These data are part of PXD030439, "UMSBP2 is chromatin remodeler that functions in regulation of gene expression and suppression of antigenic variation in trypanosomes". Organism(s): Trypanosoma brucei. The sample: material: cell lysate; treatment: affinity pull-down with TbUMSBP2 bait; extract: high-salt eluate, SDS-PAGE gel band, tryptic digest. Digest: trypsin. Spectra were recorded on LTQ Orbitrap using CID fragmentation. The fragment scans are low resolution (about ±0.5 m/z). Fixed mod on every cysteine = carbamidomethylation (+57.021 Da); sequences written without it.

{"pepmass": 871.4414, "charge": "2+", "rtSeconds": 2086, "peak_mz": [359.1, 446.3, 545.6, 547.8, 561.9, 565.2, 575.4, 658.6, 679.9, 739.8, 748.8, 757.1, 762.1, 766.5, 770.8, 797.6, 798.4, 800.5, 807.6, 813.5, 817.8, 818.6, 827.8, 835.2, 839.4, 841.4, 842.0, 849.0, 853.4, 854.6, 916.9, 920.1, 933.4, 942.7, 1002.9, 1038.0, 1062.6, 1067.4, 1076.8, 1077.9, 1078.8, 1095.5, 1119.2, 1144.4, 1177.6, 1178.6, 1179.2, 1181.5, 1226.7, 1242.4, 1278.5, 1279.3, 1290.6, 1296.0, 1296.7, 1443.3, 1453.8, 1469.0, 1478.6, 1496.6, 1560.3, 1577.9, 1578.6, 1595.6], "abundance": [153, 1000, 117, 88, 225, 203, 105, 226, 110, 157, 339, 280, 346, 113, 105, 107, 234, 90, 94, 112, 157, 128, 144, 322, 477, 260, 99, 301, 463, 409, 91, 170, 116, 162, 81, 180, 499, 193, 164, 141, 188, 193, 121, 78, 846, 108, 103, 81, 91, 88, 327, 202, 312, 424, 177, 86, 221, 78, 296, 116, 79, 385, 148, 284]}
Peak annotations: 446.3 (y4), 1177.6 (y10), 1062.6 (y9), 1278.5 (b11-H2O), 1290.6 (y11), 1478.6 (b13-H2O), 1453.8 (y12), 565.2 (b5), 1279.3 (b11-H2O M+1), 1067.4 (b9-NH3), 1296.7 (b11), 359.1 (y3), 827.8 (y14++), 933.4 (y8), 1496.6 (b13), 1178.6 (y10 M+1)
Sequence: SNSYLDEQM[+15.9949]LVSIVK
Estimated confidence: 99%
PTMs: oxidation on M9
Elemental formula: C75H124N18O27S
Error: +4.5 ppm
Matched intensity: 36%
Bond coverage: 9 of 14
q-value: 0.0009
Protein: Present in the outer mitochondrial membrane proteome 10 (Tb11.01.4740, Q382L8)
Taxon: Trypanosoma brucei
Neutral mass: 1740.868 Da
Stretches of unproven order: N2-S3, Q8-V11, V14-K15